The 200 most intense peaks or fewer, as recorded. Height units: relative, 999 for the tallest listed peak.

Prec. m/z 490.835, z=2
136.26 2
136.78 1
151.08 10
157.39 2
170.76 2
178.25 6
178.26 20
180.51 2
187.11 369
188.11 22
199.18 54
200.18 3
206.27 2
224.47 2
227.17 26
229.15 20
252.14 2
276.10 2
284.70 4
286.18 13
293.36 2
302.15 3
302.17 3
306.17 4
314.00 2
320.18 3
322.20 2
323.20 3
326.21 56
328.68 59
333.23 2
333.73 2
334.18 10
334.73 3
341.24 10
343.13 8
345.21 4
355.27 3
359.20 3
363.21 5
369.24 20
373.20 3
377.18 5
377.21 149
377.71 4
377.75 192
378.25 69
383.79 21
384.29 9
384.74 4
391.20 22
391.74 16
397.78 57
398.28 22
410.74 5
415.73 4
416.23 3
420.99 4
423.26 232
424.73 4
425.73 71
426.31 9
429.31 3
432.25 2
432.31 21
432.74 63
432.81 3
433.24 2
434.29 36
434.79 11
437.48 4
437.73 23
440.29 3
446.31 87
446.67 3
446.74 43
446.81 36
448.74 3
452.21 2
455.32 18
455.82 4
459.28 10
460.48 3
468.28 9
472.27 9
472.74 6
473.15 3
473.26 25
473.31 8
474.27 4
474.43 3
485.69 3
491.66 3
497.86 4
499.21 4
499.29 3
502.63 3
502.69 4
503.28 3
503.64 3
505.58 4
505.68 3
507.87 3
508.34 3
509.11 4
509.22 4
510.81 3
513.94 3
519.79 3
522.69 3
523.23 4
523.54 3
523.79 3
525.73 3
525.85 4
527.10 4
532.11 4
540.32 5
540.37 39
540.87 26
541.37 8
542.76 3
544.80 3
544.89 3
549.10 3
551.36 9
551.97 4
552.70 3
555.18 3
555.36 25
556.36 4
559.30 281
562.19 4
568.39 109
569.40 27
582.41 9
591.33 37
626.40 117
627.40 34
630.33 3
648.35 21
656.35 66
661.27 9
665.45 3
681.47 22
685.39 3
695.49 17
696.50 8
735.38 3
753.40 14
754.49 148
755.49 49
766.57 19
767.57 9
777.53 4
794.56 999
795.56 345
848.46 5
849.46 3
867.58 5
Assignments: 187.11 (y2 +PA); 286.18 (y3 +V); 555.36 (y5 +RL); 626.40 (y6 +A); 754.49 (y7 +K); 377.75 (y7 2+); 867.58 (y8 +L); 434.29 (y8 2+); 227.17 (b2 +LL); 355.27 (b3 +K); 426.31 (b4 +A); 582.41 (b5 +R); 695.49 (b6 +L); 794.56 (b7 +V); 397.78 (b7 2+); 446.31 (b8 2+ +P); 369.24 (y7-NH3 2+); 777.53 (b7-NH3); 199.18 (a2); 766.57 (a7); 440.29 (internal ARLV); 188.11 (y2 isotope); 200.18 (a2 isotope); 378.25 (y7 2+ isotope); 398.28 (b7 2+ isotope); 434.79 (y8 2+ isotope); 446.81 (b8 2+ isotope); 556.36 (y5 isotope); 627.40 (y6 isotope); 696.50 (b6 isotope); 755.49 (y7 isotope); 767.57 (a7 isotope); 795.56 (b7 isotope)
Candidates, best first:
1. LLKARLVPA (prob. 99%)
PTMs: none | Formula: C46H85N13O10 | Calculated mass: 979.6542 Da | Share of listed intensity explained: 60% | Cleavages seen: 8 of 8 | Protein: Protein FAM171B (FAM171B, Q6P995) | Position in protein: 20-28 | Species: Homo sapiens | Observed mass: 979.655 Da | Order taken from the database: none

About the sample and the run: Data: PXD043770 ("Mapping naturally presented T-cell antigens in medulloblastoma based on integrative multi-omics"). Species: Homo sapiens. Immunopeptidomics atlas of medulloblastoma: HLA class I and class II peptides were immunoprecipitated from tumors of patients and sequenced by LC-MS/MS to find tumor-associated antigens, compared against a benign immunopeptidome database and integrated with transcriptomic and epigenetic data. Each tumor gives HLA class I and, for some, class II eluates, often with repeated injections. Conditions of this sample: material: brain tumor tissue; clinical group: medulloblastoma; extract: HLA class I immunoprecipitation (W6/32). Protease treatment was omitted before the peptides were measured. Instrument used: Orbitrap Fusion Lumos. Fragmentation used: CID.